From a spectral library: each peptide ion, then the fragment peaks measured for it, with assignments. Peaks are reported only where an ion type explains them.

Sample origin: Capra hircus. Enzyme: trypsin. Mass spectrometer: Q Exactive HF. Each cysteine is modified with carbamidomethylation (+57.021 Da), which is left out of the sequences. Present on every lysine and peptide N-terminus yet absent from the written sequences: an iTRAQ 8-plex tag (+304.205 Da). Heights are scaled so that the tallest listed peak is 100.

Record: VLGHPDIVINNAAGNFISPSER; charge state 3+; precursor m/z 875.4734
110.071 = 29% "immonium H"; 112.087 = 3% "immonium R-NH3"; 175.119 = 12% "y1"; 185.092 = 5% "SP internal"; 213.088 = 20% "PD internal"
228.136 = 3% "IN internal"; 229.092 = 4% "NN internal"; 287.140 = 2% "y2-NH3"; 298.177 = 7% "ISP internal"; 300.130 = 4% "NNA internal"
304.163 = 6% "y2"; 305.210 = 7% "tag ion"; 326.173 = 13% "PDI internal"; 356.225 = 12% "b4++"; 376.285 = 5% "a1"
404.277 = 17% "b1"; 462.265 = 100% "b6++"; 471.222 = 8% "y4-NH3"; 488.248 = 10% "y4"; 517.360 = 11% "b2"
518.808 = 31% "b7++"; 558.242 = 3% "y5-NH3"; 568.341 = 22% "b8++"; 574.385 = 22% "b3"; 575.275 = 13% "y5"
624.885 = 4% "b9++"; 681.910 = 2% "b10++"; 683.450 = 15% "a4"; 688.367 = 7% "y6"; 711.443 = 28% "b4"
738.923 = 3% "b11++"; 835.430 = 7% "y7"; 923.511 = 5% "b6"; 1006.488 = 12% "y9"; 1077.536 = 16% "y10"
1148.569 = 7% "y11"; 1262.590 = 5% "y12"; 1359.651 = 4% "y13-NH3"; 1376.666 = 10% "y13"; 1489.753 = 5% "y14"
P(correct): 99%